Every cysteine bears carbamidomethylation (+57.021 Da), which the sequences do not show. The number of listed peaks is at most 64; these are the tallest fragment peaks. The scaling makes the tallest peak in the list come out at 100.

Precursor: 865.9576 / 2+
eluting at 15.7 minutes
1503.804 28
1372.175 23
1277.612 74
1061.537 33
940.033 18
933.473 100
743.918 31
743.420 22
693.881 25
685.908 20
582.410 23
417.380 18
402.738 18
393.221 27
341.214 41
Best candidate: VQLLSEQPQTVDFAR
Confidence: fairly confident
Modified residues: none
Molecular formula: C76H123N21O25
Mass error: +0.4 ppm
Share of listed intensity explained: 60%
Bonds covered: 6 of 14
Observed mass: 1729.901 Da
Ions assigned: b3 341.214, y3 393.221, y8 933.473, y9 1061.537, y11 1277.612, y13 1503.804

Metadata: Recorded for this sample: organism: Aspergillus nidulans. The protein sample was treated with trypsin for digestion. Which instrument and fragmentation? Q Exactive and HCD.